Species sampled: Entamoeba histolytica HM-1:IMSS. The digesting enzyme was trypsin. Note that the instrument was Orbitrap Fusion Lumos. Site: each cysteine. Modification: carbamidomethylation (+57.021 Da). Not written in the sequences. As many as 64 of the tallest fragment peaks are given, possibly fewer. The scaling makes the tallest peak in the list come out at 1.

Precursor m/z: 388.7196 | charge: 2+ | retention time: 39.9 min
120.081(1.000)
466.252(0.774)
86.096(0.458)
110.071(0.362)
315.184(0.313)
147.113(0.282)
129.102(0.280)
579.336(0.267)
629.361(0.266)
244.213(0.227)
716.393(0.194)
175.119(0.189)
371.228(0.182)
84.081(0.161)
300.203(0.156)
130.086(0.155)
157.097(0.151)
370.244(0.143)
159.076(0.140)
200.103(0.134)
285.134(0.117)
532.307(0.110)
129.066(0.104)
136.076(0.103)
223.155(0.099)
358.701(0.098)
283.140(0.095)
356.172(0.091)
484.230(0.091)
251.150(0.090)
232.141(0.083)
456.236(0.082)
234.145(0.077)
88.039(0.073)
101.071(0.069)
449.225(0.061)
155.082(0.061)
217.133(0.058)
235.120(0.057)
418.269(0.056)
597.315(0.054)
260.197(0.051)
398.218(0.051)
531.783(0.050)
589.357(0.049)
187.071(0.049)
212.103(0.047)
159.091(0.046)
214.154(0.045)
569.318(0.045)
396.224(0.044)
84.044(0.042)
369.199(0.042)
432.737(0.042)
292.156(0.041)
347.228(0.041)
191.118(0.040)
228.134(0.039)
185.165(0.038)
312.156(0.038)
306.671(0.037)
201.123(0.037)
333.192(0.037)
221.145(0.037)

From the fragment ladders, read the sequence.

A neutral mass of 775.425 Da follows from the precursor at m/z 388.7196 with charge 2+.

The y series is read from the C-terminus and starts from water plus a proton (19.018):
y1 147.113: +128.095 = K
y2 234.145: +87.032 = S
y3 347.228: +113.083 = L/I
y4 418.269: +71.041 = A
y5 532.307: +114.038 = N
y6 629.361: +97.054 = P
From: last y ion; to: whole peptide (MH+); difference: 147.07 = F

The peptide FPNALSK is the match, with a theoretical mass of 775.423 Da. The ladders do not distinguish L from I.

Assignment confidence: 99%
What each peak is:
mz,ion
84.081,Imm-K-NH3
86.096,Imm-L/I
120.081,Imm-F
129.102,y1-H2O
130.086,y1-NH3
147.113,y1
201.123,y4-NH3(2+)
217.133,a2
234.145,y2
283.140,int. PNA
306.671,y6-NH3(2+)
315.184,y6(2+)
347.228,y3
396.224,int. PNAL
418.269,y4
532.307,y5
629.361,y6
Probably mixed in: VGAAFHLPHGR/3 at m/z 387.88, with b2 157.097, y1 175.119, b3 228.134, y2 232.141, y3 369.199, y4 466.252, y5 579.336, y6 716.393